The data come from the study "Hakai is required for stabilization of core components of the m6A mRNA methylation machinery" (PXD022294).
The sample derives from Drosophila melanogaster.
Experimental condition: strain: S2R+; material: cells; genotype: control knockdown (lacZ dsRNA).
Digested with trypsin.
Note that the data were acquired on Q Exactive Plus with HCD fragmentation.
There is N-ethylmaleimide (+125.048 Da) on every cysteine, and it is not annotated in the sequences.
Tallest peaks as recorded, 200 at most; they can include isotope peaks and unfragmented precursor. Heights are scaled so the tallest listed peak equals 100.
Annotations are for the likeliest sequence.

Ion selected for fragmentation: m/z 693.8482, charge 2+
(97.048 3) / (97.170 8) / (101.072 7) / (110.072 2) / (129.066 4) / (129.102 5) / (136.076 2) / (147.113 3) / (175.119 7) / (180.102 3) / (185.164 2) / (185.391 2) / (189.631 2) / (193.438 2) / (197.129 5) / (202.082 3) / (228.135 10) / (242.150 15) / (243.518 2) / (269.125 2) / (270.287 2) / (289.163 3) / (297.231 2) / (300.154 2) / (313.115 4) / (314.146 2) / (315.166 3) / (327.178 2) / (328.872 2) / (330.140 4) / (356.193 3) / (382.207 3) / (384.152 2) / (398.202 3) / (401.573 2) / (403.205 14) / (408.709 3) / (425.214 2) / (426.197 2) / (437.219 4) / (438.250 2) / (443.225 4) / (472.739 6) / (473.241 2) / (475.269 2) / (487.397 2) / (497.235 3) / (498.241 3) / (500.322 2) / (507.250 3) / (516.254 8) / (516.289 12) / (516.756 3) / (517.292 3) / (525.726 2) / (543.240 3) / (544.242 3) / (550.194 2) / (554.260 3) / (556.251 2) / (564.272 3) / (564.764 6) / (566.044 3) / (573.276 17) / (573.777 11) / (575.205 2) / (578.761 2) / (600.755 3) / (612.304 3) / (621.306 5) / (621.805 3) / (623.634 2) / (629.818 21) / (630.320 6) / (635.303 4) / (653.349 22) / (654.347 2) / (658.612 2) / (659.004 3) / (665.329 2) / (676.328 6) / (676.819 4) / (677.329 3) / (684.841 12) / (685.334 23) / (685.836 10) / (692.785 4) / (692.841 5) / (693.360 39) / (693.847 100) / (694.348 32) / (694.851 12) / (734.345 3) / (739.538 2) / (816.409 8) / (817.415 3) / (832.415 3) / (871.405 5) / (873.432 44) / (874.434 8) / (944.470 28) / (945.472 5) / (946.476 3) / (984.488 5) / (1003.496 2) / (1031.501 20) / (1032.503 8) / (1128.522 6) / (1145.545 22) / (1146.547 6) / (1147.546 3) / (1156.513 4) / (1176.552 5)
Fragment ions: 101.07: a_2, 110.07: Imm-H, 129.07: b_2, 136.08: Imm-Y, 175.12: y_1, 202.08: internal NS, 228.14: internal LN, 242.15: b_3, 289.16: y_2, 315.17: internal LNS, 330.14: internal NSAG, 356.19: b_4, 403.21: y_3, 408.71: y_6^2, 425.21: b_5-18, 426.20: b_5-17, 437.22: y_7^2, 443.23: b_5, 472.74: y_8^2, 473.24: y_8^2+i, 497.24: b_6-17, 507.25: y_9-18^2, 516.25: y_9^2, 516.29: y_4, 516.76: y_9^2+i, 517.29: y_4+i, 554.26: b_7-17, 564.27: y_10-18^2, 564.76: y_10-17^2, 573.28: y_10^2, 573.78: y_10^2+i, 621.31: y_11-17^2, 621.81: y_11-17^2+i, 629.82: y_11^2, 630.32: y_11^2+i, 653.35: y_5, 654.35: y_5+i, 684.84: parent-18^2, 685.33: parent-17^2, 685.84: parent-17^2+i, 693.85: parent^2, 694.35: parent^2+i, 694.85: parent^2+2i, 734.35: b_8, 816.41: y_6, 817.42: y_6+i, 871.41: b_9, 873.43: y_7, 874.43: y_7+i, 944.47: y_8, 945.47: y_8+i, 946.48: y_8+2i, 984.49: b_10, 1031.50: y_9, 1032.50: y_9+i, 1128.52: y_10-17, 1145.55: y_10, 1146.55: y_10+i, 1147.55: y_10+2i
Sequences that fit:
  GALNSAGYHLNNR - 99%
Modifications: none; Molecular formula: C58H91N21O19; Monoisotopic mass: 1385.6800 Da; Precursor mass error: +1.3 ppm; Backbone bonds with an ion: 11 of 12; Protein: Calpain-B (CalpB, Q9VT65); Residues: 853-865; Organism: Drosophila melanogaster